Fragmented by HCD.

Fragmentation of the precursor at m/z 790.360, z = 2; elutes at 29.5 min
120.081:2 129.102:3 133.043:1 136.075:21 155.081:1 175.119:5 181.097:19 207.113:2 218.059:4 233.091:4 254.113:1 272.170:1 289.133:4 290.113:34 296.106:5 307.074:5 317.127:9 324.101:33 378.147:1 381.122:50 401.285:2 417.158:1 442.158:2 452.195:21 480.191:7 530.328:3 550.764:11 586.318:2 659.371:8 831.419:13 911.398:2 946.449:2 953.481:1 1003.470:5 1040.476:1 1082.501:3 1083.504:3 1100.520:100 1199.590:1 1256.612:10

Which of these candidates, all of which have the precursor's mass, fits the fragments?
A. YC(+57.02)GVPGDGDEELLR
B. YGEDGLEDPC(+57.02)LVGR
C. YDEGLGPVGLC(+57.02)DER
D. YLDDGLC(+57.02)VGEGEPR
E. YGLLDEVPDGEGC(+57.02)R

Best fit: A

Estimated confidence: 0.99
Ions assigned:
133.043  imm. C(cam)
136.075  imm. Y
155.081  internal-PG
175.119  y1
218.059  internal-C(+57.02)G
296.106  a2
317.127  internal-C(+57.02)GV
324.101  b2
381.122  b3
401.285  y3
442.158  internal-PGDGD
452.195  a4
480.191  b4
530.328  y4
550.764  y10++
659.371  y5
831.419  y7
946.449  y8
1003.470  y9
1082.501  y10-H2O
1083.504  y10-NH3
1100.520  y10
1199.590  y11
1256.612  y12